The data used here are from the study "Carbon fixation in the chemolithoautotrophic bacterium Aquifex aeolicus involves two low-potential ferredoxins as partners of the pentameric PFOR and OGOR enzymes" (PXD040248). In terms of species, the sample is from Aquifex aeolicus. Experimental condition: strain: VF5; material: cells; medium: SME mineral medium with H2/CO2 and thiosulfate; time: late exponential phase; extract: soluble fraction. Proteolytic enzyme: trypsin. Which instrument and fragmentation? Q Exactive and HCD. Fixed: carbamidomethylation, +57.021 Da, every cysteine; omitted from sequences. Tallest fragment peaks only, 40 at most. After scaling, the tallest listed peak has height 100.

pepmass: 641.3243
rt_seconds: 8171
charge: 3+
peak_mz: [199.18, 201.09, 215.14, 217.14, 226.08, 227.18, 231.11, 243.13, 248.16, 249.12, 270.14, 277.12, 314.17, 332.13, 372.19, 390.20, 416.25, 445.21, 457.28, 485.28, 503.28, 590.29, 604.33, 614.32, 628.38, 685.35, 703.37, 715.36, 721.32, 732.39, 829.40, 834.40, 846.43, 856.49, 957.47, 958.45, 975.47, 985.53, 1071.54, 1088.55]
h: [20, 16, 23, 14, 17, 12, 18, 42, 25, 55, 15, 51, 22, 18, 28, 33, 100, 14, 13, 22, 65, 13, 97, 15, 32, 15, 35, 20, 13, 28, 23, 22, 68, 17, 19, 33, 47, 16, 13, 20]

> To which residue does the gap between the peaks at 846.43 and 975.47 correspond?
The gap comes to 129.04. The residue that fits is glutamate (E), residue mass 129.04.

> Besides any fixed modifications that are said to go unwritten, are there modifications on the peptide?
None to report.

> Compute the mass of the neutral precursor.
The expression (m/z − 1.00728) × 3 evaluates to 1920.951 Da.

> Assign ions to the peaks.
- int LI-CO, 199.18
- int EA, 201.09
- int IE-CO, 215.14
- int LI, 227.18
- int IE, 243.13
- y2, 248.16
- a2, 249.12
- int PAT, 270.14
- b2, 277.12
- int IEA, 314.17
- int EAM, 332.13
- b3-H2O, 372.19
- b3, 390.20
- y4, 416.25
- int IEAM, 445.21
- b4-H2O, 485.28
- b4, 503.28
- y6, 604.33
- b5-H2O, 614.32
- b6-H2O, 685.35
- b6, 703.37
- y7-NH3, 715.36
- y7, 732.39
- y8-NH3, 829.40
- b7, 834.40
- y8, 846.43
- y9-H2O, 957.47
- y9-NH3, 958.45
- y9, 975.47
- y10-NH3, 1071.54
- y10, 1088.55

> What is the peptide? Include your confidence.
EFLIEAMLENQTSPATK - 0.99

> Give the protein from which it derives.
AB hydrolase-1 domain-containing protein (aq_327, O66664), residues 133 to 149.

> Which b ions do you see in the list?
b2, b3, b4, b6 and b7.

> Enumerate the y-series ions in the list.
y2, y4, y6, y7, y8, y9 and y10.

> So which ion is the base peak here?
That's y4 at m/z 416.25, in other words the last 4 residues (PATK), charge 1+.